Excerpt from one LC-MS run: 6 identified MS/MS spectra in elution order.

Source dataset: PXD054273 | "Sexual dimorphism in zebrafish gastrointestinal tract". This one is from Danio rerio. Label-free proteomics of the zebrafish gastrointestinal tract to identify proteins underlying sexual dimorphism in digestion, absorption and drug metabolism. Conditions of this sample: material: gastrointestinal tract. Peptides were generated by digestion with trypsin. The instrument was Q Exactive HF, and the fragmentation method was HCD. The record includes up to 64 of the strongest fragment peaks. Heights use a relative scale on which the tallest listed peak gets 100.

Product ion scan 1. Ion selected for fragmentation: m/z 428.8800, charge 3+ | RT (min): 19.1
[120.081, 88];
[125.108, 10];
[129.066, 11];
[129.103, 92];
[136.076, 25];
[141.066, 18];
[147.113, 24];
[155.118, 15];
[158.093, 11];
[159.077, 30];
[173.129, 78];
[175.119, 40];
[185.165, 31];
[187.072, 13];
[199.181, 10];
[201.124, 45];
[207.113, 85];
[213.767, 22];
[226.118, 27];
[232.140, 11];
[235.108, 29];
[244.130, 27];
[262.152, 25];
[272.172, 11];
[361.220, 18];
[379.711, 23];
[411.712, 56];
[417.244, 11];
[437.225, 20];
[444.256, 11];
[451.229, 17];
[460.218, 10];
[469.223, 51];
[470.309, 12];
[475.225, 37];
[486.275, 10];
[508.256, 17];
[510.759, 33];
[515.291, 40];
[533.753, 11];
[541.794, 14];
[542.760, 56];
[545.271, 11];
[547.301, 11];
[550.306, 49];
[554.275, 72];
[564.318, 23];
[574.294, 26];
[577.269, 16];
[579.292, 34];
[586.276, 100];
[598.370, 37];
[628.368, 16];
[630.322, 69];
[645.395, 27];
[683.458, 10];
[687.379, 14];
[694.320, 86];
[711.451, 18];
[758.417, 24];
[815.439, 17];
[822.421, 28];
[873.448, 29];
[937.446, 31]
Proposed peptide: LSFDKDAM(ox)VSR - very high
Modifications: oxidation on M8; Theoretical neutral mass: 1283.6180 Da; Mass error: +0.1 ppm; Intensity explained: 68%; Organism: Danio rerio
Matched peaks:
[120.081, 88] = Imm-F;
[125.108, 10] = ?;
[129.066, 11] = ?;
[129.103, 92] = ?;
[136.076, 25] = ?;
[141.066, 18] = ?;
[147.113, 24] = ?;
[155.118, 15] = ?;
[158.093, 11] = y1-NH3;
[159.077, 30] = int. DA-CO;
[173.129, 78] = a2;
[175.119, 40] = y1;
[185.165, 31] = ?;
[187.072, 13] = int. DA;
[199.181, 10] = ?;
[201.124, 45] = b2;
[207.113, 85] = int. SF-CO;
[213.767, 22] = ?;
[226.118, 27] = ?;
[232.140, 11] = ?;
[235.108, 29] = int. SF;
[244.130, 27] = int. DK;
[262.152, 25] = y2;
[272.172, 11] = ?;
[361.220, 18] = y3;
[379.711, 23] = y7-CH4SO 2+;
[411.712, 56] = y7 2+;
[417.244, 11] = ?;
[437.225, 20] = y8-CH4SO 2+;
[444.256, 11] = y4-CH4SO;
[451.229, 17] = ?;
[460.218, 10] = y8-H2O 2+;
[469.223, 51] = y8 2+;
[470.309, 12] = ?;
[475.225, 37] = ?;
[486.275, 10] = ?;
[508.256, 17] = y4;
[510.759, 33] = y9-CH4SO 2+;
[515.291, 40] = y5-CH4SO;
[533.753, 11] = y9-H2O 2+;
[541.794, 14] = ?;
[542.760, 56] = y9 2+;
[545.271, 11] = ?;
[547.301, 11] = ?;
[550.306, 49] = ?;
[554.275, 72] = y10-CH4SO 2+;
[564.318, 23] = ?;
[574.294, 26] = b5-NH3;
[577.269, 16] = y10-H2O 2+;
[579.292, 34] = y5;
[586.276, 100] = y10 2+;
[598.370, 37] = ?;
[628.368, 16] = ?;
[630.322, 69] = y6-CH4SO;
[645.395, 27] = ?;
[683.458, 10] = ?;
[687.379, 14] = ?;
[694.320, 86] = y6;
[711.451, 18] = ?;
[758.417, 24] = y7-CH4SO;
[815.439, 17] = ?;
[822.421, 28] = y7;
[873.448, 29] = y8-CH4SO;
[937.446, 31] = y8
Probably mixed in: RIVTQLVNEGR (3+, m/z 428.92): 232.14 -> y2; 470.31 -> b4; 475.23 -> y4; 598.37 -> b5; 687.38 -> y6; 711.45 -> b6; 815.44 -> y7

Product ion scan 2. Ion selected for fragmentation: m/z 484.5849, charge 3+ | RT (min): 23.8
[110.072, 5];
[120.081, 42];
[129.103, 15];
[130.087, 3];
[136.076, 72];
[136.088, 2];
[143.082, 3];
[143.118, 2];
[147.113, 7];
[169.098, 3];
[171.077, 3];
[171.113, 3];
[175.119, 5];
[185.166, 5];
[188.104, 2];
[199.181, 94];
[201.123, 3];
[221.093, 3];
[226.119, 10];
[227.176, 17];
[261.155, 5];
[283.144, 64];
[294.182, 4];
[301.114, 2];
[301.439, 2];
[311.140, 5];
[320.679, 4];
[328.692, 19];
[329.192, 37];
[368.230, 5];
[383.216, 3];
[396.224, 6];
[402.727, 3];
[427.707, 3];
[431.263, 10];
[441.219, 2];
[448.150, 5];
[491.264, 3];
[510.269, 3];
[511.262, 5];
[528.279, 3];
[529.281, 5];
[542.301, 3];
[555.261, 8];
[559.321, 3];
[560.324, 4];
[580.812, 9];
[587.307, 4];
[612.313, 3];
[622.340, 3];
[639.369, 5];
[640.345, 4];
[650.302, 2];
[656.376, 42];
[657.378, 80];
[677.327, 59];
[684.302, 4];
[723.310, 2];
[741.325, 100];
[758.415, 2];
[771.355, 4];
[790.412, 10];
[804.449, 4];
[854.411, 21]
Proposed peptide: YGAPPHAGGGIGLER - high
Modifications: none; Theoretical neutral mass: 1450.7317 Da; Mass error: +0.8 ppm; Intensity explained: 11%; Organism: Danio rerio
Matched peaks:
[110.072, 5] = Imm-H;
[120.081, 42] = ?;
[129.103, 15] = ?;
[130.087, 3] = ?;
[136.076, 72] = Imm-Y;
[136.088, 2] = ?;
[143.082, 3] = ?;
[143.118, 2] = ?;
[147.113, 7] = ?;
[169.098, 3] = ?;
[171.077, 3] = ?;
[171.113, 3] = ?;
[175.119, 5] = y1;
[185.166, 5] = ?;
[188.104, 2] = ?;
[199.181, 94] = ?;
[201.123, 3] = ?;
[221.093, 3] = b2;
[226.119, 10] = ?;
[227.176, 17] = ?;
[261.155, 5] = ?;
[283.144, 64] = ?;
[294.182, 4] = y5 2+;
[301.114, 2] = ?;
[301.439, 2] = ?;
[311.140, 5] = ?;
[320.679, 4] = ?;
[328.692, 19] = ?;
[329.192, 37] = ?;
[368.230, 5] = ?;
[383.216, 3] = ?;
[396.224, 6] = ?;
[402.727, 3] = ?;
[427.707, 3] = ?;
[431.263, 10] = ?;
[441.219, 2] = ?;
[448.150, 5] = ?;
[491.264, 3] = ?;
[510.269, 3] = ?;
[511.262, 5] = ?;
[528.279, 3] = ?;
[529.281, 5] = ?;
[542.301, 3] = ?;
[555.261, 8] = ?;
[559.321, 3] = ?;
[560.324, 4] = ?;
[580.812, 9] = y12 2+;
[587.307, 4] = ?;
[612.313, 3] = ?;
[622.340, 3] = ?;
[639.369, 5] = ?;
[640.345, 4] = ?;
[650.302, 2] = ?;
[656.376, 42] = ?;
[657.378, 80] = ?;
[677.327, 59] = ?;
[684.302, 4] = ?;
[723.310, 2] = ?;
[741.325, 100] = ?;
[758.415, 2] = y8;
[771.355, 4] = ?;
[790.412, 10] = ?;
[804.449, 4] = ?;
[854.411, 21] = ?

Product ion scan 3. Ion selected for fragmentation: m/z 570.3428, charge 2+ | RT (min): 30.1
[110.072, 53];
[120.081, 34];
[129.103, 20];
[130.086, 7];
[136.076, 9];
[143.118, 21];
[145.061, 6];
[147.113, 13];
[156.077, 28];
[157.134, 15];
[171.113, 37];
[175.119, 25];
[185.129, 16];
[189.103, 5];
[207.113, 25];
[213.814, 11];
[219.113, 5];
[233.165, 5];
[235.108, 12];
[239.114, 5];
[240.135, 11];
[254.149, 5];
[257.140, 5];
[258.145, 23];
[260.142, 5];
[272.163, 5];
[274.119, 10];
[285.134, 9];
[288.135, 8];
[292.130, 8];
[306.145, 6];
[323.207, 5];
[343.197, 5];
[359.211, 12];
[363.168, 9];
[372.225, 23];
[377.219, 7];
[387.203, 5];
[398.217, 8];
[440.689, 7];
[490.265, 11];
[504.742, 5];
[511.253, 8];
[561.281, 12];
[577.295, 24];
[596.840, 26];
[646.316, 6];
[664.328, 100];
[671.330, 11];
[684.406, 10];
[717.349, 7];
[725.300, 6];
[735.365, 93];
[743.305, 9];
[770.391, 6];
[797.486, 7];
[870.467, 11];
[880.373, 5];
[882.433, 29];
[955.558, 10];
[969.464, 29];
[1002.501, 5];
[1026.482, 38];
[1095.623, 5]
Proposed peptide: IASALAQIPQK - high
Modifications: none; Theoretical neutral mass: 1138.6710 Da; Mass error: +0.0 ppm; Intensity explained: 16%
Matched peaks:
[110.072, 53] = ?;
[120.081, 34] = ?;
[129.103, 20] = y1-H2O;
[130.086, 7] = y1-NH3;
[136.076, 9] = ?;
[143.118, 21] = ?;
[145.061, 6] = ?;
[147.113, 13] = y1;
[156.077, 28] = ?;
[157.134, 15] = a2;
[171.113, 37] = ?;
[175.119, 25] = ?;
[185.129, 16] = b2;
[189.103, 5] = ?;
[207.113, 25] = ?;
[213.814, 11] = ?;
[219.113, 5] = ?;
[233.165, 5] = ?;
[235.108, 12] = ?;
[239.114, 5] = ?;
[240.135, 11] = ?;
[254.149, 5] = b3-H2O;
[257.140, 5] = ?;
[258.145, 23] = y2-NH3;
[260.142, 5] = ?;
[272.163, 5] = b3;
[274.119, 10] = ?;
[285.134, 9] = ?;
[288.135, 8] = ?;
[292.130, 8] = ?;
[306.145, 6] = ?;
[323.207, 5] = ?;
[343.197, 5] = b4;
[359.211, 12] = ?;
[363.168, 9] = ?;
[372.225, 23] = y3;
[377.219, 7] = ?;
[387.203, 5] = ?;
[398.217, 8] = ?;
[440.689, 7] = ?;
[490.265, 11] = ?;
[504.742, 5] = ?;
[511.253, 8] = ?;
[561.281, 12] = ?;
[577.295, 24] = ?;
[596.840, 26] = ?;
[646.316, 6] = ?;
[664.328, 100] = ?;
[671.330, 11] = ?;
[684.406, 10] = y6;
[717.349, 7] = ?;
[725.300, 6] = ?;
[735.365, 93] = ?;
[743.305, 9] = ?;
[770.391, 6] = ?;
[797.486, 7] = y7;
[870.467, 11] = ?;
[880.373, 5] = ?;
[882.433, 29] = ?;
[955.558, 10] = y9;
[969.464, 29] = ?;
[1002.501, 5] = ?;
[1026.482, 38] = ?;
[1095.623, 5] = ?
Probably mixed in: LGSFASSSLDR (2+, m/z 570.29): 171.11 -> b2; 175.12 -> y1; 490.27 -> y4; 577.30 -> y5; 664.33 -> y6; 735.37 -> y7; 882.43 -> y8; 969.46 -> y9; 1026.48 -> y10

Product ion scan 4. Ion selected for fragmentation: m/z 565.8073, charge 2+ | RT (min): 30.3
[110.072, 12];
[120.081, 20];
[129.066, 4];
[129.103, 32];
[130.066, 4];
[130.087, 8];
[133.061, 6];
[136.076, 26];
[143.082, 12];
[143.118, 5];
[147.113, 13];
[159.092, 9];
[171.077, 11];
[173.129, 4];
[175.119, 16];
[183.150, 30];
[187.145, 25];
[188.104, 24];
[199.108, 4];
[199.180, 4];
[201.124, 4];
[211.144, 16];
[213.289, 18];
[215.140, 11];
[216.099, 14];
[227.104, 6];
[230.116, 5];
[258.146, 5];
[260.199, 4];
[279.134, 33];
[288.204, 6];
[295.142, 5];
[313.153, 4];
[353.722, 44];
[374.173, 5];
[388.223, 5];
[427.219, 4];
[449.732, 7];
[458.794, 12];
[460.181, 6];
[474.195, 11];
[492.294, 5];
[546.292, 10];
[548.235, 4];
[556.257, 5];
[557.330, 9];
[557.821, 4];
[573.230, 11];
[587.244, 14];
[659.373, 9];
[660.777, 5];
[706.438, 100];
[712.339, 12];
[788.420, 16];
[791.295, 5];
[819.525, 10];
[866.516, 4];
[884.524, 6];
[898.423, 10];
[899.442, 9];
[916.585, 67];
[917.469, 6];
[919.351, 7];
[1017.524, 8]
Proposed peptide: ITQEIEELR - high
Modifications: none; Theoretical neutral mass: 1129.5979 Da; Mass error: +1.9 ppm; Intensity explained: 14%; Organism: Danio rerio
Matched peaks:
[110.072, 12] = ?;
[120.081, 20] = ?;
[129.066, 4] = ?;
[129.103, 32] = ?;
[130.066, 4] = ?;
[130.087, 8] = ?;
[133.061, 6] = ?;
[136.076, 26] = ?;
[143.082, 12] = ?;
[143.118, 5] = ?;
[147.113, 13] = ?;
[159.092, 9] = ?;
[171.077, 11] = ?;
[173.129, 4] = ?;
[175.119, 16] = y1;
[183.150, 30] = ?;
[187.145, 25] = a2;
[188.104, 24] = ?;
[199.108, 4] = ?;
[199.180, 4] = ?;
[201.124, 4] = ?;
[211.144, 16] = ?;
[213.289, 18] = ?;
[215.140, 11] = b2;
[216.099, 14] = ?;
[227.104, 6] = ?;
[230.116, 5] = ?;
[258.146, 5] = ?;
[260.199, 4] = ?;
[279.134, 33] = ?;
[288.204, 6] = y2;
[295.142, 5] = ?;
[313.153, 4] = ?;
[353.722, 44] = ?;
[374.173, 5] = ?;
[388.223, 5] = ?;
[427.219, 4] = ?;
[449.732, 7] = y7-H2O 2+;
[458.794, 12] = ?;
[460.181, 6] = ?;
[474.195, 11] = ?;
[492.294, 5] = ?;
[546.292, 10] = y4;
[548.235, 4] = ?;
[556.257, 5] = ?;
[557.330, 9] = ?;
[557.821, 4] = ?;
[573.230, 11] = ?;
[587.244, 14] = ?;
[659.373, 9] = y5;
[660.777, 5] = ?;
[706.438, 100] = ?;
[712.339, 12] = ?;
[788.420, 16] = y6;
[791.295, 5] = ?;
[819.525, 10] = ?;
[866.516, 4] = ?;
[884.524, 6] = ?;
[898.423, 10] = ?;
[899.442, 9] = y7-NH3;
[916.585, 67] = ?;
[917.469, 6] = ?;
[919.351, 7] = ?;
[1017.524, 8] = y8

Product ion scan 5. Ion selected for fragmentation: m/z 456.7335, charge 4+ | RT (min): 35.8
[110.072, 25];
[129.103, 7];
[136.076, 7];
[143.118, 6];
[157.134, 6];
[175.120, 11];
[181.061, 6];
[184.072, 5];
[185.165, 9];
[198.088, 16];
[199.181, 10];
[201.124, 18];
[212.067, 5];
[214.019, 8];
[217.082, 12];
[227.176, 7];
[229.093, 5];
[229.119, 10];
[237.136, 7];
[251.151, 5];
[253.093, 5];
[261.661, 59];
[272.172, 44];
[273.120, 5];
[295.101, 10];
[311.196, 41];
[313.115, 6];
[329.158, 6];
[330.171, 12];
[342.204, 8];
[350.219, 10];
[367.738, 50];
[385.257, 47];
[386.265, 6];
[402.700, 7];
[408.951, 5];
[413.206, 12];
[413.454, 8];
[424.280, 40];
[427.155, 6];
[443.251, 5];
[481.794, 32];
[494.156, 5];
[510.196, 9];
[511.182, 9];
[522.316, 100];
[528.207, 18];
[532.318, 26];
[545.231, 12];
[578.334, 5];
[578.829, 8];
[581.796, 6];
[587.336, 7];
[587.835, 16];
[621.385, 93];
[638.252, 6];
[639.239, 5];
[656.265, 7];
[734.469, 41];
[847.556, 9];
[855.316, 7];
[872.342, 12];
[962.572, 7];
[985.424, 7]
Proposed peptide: TSWVSDGEDILSFLVR - high
Modifications: none; Theoretical neutral mass: 1822.9101 Da; Mass error: -2.9 ppm; Intensity explained: 32%; Organism: Danio rerio
Matched peaks:
[110.072, 25] = ?;
[129.103, 7] = ?;
[136.076, 7] = ?;
[143.118, 6] = ?;
[157.134, 6] = ?;
[175.120, 11] = y1;
[181.061, 6] = ?;
[184.072, 5] = ?;
[185.165, 9] = ?;
[198.088, 16] = ?;
[199.181, 10] = ?;
[201.124, 18] = ?;
[212.067, 5] = ?;
[214.019, 8] = ?;
[217.082, 12] = ?;
[227.176, 7] = ?;
[229.093, 5] = ?;
[229.119, 10] = ?;
[237.136, 7] = ?;
[251.151, 5] = ?;
[253.093, 5] = ?;
[261.661, 59] = ?;
[272.172, 44] = ?;
[273.120, 5] = ?;
[295.101, 10] = ?;
[311.196, 41] = y5 2+;
[313.115, 6] = ?;
[329.158, 6] = ?;
[330.171, 12] = ?;
[342.204, 8] = ?;
[350.219, 10] = ?;
[367.738, 50] = y6 2+;
[385.257, 47] = ?;
[386.265, 6] = ?;
[402.700, 7] = ?;
[408.951, 5] = ?;
[413.206, 12] = ?;
[413.454, 8] = ?;
[424.280, 40] = y7 2+;
[427.155, 6] = ?;
[443.251, 5] = ?;
[481.794, 32] = y8 2+;
[494.156, 5] = ?;
[510.196, 9] = ?;
[511.182, 9] = ?;
[522.316, 100] = ?;
[528.207, 18] = ?;
[532.318, 26] = ?;
[545.231, 12] = ?;
[578.334, 5] = ?;
[578.829, 8] = ?;
[581.796, 6] = ?;
[587.336, 7] = ?;
[587.835, 16] = ?;
[621.385, 93] = y5;
[638.252, 6] = ?;
[639.239, 5] = ?;
[656.265, 7] = ?;
[734.469, 41] = y6;
[847.556, 9] = y7;
[855.316, 7] = ?;
[872.342, 12] = ?;
[962.572, 7] = y8;
[985.424, 7] = ?

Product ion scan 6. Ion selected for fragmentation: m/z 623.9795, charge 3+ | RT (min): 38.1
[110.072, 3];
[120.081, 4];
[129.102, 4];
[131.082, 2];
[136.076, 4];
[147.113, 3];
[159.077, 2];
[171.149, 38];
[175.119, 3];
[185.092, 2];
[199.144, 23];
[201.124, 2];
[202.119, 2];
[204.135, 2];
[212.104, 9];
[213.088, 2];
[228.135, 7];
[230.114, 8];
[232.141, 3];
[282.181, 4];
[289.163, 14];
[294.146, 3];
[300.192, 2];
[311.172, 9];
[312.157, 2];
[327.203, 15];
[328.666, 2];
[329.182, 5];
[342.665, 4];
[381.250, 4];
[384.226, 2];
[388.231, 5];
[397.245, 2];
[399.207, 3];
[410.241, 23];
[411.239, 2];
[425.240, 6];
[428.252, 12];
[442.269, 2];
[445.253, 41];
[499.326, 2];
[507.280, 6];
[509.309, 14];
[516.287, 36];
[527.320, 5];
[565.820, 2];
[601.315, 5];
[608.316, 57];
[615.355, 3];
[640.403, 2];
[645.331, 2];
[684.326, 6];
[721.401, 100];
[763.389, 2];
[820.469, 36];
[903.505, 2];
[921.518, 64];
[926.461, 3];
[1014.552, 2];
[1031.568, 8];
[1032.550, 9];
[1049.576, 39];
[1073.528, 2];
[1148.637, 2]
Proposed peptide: QRFDHIFYTGNSTVGK - high
Modifications: none; Theoretical neutral mass: 1868.9169 Da; Mass error: -0.1 ppm; Intensity explained: 5%; Organism: Danio rerio
Matched peaks:
[110.072, 3] = Imm-H;
[120.081, 4] = Imm-F;
[129.102, 4] = y1-H2O;
[131.082, 2] = ?;
[136.076, 4] = Imm-Y;
[147.113, 3] = y1;
[159.077, 2] = ?;
[171.149, 38] = ?;
[175.119, 3] = ?;
[185.092, 2] = ?;
[199.144, 23] = ?;
[201.124, 2] = ?;
[202.119, 2] = ?;
[204.135, 2] = y2;
[212.104, 9] = ?;
[213.088, 2] = ?;
[228.135, 7] = ?;
[230.114, 8] = ?;
[232.141, 3] = ?;
[282.181, 4] = ?;
[289.163, 14] = ?;
[294.146, 3] = ?;
[300.192, 2] = ?;
[311.172, 9] = ?;
[312.157, 2] = ?;
[327.203, 15] = ?;
[328.666, 2] = ?;
[329.182, 5] = ?;
[342.665, 4] = b5 2+;
[381.250, 4] = ?;
[384.226, 2] = ?;
[388.231, 5] = ?;
[397.245, 2] = ?;
[399.207, 3] = b6 2+;
[410.241, 23] = ?;
[411.239, 2] = ?;
[425.240, 6] = ?;
[428.252, 12] = ?;
[442.269, 2] = ?;
[445.253, 41] = ?;
[499.326, 2] = ?;
[507.280, 6] = ?;
[509.309, 14] = ?;
[516.287, 36] = ?;
[527.320, 5] = ?;
[565.820, 2] = ?;
[601.315, 5] = ?;
[608.316, 57] = ?;
[615.355, 3] = ?;
[640.403, 2] = ?;
[645.331, 2] = ?;
[684.326, 6] = b5;
[721.401, 100] = ?;
[763.389, 2] = ?;
[820.469, 36] = ?;
[903.505, 2] = ?;
[921.518, 64] = ?;
[926.461, 3] = y9;
[1014.552, 2] = ?;
[1031.568, 8] = ?;
[1032.550, 9] = ?;
[1049.576, 39] = ?;
[1073.528, 2] = y10;
[1148.637, 2] = ?
Probably mixed in: VVQTVLYGVGGR (2+, m/z 624.36): 175.12 -> y1; 199.14 -> b2; 232.14 -> y2; 289.16 -> y3; 327.20 -> b3; 388.23 -> y4; 428.25 -> b4; 445.25 -> y5; 527.32 -> b5; 608.32 -> y6; 640.40 -> b6; 721.40 -> y7; 820.47 -> y8; 921.52 -> y9; 1049.58 -> y10